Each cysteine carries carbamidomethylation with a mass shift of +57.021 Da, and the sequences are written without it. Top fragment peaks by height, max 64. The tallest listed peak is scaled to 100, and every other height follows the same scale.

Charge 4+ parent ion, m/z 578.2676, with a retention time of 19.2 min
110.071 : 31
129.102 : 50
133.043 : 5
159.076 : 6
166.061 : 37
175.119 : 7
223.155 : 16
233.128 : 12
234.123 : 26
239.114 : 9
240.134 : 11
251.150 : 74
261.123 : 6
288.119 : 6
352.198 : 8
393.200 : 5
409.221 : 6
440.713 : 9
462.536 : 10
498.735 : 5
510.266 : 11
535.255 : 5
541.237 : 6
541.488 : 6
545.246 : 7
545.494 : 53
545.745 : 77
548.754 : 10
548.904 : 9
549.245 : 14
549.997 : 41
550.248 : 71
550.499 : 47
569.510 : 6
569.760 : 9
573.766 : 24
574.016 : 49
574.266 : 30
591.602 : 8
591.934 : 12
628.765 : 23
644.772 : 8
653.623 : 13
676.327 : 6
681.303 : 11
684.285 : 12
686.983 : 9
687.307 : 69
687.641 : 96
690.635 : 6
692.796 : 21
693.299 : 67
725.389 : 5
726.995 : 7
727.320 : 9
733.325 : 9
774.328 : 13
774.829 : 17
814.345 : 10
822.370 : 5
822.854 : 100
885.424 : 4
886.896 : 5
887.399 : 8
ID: IHTGEKPYQCSECGNAFRR
Match confidence: 0.99
Modifications: only the fixed ones
Formula: C96H148N32O31S2
Precursor mass error: -0.7 ppm
Explained intensity: 62%
Bonds covered: 12 of 18
Precursor neutral mass: 2309.041 Da
Order not shown by the fragments: S11-E12, C13-R18
Peaks accounted for:
ion	m/z
Imm-H	110.071
Imm-C(cam)	133.043
y1	175.119
a2	223.155
b2	251.150
internal TGE	288.119
b3	352.198
b4	409.221
y7++	440.713
y9++	548.754
y13+++	548.904
y18++++	549.997
y18++++ 13C	550.248
y18++++ 13C2	550.499
prec-H2O++++	573.766
prec-NH3++++	574.016
prec-NH3++++ 13C	574.266
y14+++	591.602
y14+++ 13C	591.934
y10++	628.765
y16+++	653.623
y11-NH3++	684.285
y17+++	687.307
y17+++ 13C	687.641
y11++	692.796
y12++	774.328
y12++ 13C	774.829
y13-NH3++	814.345
y13++	822.854
y14++	886.896
y14++ 13C	887.399

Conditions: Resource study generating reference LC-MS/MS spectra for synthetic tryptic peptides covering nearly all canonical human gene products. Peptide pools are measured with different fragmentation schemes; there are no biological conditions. Conditions of this sample: run type: standard. The spectra were recorded with HCD fragmentation. These are synthetic peptides, not a digest.